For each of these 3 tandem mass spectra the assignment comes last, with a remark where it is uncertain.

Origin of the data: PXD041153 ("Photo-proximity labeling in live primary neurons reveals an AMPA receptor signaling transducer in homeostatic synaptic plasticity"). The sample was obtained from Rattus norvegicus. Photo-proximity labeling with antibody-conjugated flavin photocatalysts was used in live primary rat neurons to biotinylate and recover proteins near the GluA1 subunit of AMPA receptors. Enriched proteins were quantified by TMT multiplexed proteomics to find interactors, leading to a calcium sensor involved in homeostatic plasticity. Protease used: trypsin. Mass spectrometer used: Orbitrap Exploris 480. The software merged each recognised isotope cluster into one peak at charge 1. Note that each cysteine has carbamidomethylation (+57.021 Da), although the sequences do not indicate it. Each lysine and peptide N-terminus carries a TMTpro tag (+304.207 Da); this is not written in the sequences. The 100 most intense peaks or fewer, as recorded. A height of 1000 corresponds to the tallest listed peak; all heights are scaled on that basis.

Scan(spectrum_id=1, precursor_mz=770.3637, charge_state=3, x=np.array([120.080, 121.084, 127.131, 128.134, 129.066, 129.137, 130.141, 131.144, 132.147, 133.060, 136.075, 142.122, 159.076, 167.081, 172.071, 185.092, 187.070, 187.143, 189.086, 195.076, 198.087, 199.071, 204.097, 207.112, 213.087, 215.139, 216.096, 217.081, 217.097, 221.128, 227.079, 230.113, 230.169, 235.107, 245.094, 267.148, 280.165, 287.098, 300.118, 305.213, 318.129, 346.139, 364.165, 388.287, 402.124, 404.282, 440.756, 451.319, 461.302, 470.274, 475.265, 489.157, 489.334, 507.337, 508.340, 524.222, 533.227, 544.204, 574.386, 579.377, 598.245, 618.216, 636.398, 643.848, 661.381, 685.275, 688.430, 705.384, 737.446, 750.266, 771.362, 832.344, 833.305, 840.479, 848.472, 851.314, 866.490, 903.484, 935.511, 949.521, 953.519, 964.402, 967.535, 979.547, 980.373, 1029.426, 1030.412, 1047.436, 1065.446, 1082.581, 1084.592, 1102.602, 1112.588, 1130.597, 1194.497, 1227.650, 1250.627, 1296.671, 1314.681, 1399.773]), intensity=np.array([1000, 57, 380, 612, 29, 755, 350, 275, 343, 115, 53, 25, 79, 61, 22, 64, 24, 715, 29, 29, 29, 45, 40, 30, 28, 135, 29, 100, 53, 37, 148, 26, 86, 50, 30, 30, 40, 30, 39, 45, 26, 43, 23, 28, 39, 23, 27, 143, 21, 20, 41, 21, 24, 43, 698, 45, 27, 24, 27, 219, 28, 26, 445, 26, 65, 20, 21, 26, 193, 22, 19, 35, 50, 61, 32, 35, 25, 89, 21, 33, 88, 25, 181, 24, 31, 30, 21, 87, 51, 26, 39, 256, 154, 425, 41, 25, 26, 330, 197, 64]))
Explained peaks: no assignments
ID: unassigned

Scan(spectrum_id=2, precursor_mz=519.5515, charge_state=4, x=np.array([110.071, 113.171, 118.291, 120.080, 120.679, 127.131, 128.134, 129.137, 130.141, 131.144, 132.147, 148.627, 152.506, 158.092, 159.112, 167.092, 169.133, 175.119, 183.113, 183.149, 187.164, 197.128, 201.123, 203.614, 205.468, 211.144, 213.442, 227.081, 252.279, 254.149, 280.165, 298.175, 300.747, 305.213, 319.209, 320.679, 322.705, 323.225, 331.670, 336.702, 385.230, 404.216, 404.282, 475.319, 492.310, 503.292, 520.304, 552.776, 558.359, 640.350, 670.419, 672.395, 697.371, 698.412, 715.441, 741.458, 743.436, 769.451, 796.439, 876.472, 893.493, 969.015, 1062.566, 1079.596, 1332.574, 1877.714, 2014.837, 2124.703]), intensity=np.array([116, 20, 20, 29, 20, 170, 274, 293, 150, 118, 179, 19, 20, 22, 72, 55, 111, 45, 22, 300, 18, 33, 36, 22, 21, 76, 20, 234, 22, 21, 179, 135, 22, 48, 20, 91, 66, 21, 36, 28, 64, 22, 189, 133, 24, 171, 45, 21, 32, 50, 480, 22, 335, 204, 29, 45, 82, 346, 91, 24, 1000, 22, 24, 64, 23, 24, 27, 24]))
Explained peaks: no assignments
ID: not identified

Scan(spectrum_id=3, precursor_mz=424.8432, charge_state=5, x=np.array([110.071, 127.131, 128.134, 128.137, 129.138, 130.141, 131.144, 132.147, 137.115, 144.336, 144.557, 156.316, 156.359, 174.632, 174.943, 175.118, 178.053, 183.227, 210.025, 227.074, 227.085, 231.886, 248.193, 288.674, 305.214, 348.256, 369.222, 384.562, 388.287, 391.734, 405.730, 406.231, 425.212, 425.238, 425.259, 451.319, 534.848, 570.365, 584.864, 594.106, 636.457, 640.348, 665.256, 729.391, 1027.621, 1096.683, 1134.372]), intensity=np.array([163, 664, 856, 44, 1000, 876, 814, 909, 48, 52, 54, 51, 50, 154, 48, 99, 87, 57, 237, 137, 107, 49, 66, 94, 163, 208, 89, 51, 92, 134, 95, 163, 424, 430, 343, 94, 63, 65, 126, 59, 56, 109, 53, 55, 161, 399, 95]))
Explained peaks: [(110.071, "imm(H)"), (127.131, "reporter ion"), (128.134, "reporter ion"), (128.137, "reporter ion"), (129.138, "reporter ion"), (130.141, "reporter ion"), (131.144, "reporter ion"), (132.147, "reporter ion"), (175.118, "y1"), (288.674, "b2^2+"), (305.214, "cleaved tag"), (369.222, "y3"), (405.730, "b4^2+"), (1027.621, "y6")]
ID: RDPHPGEPEKPPR, likely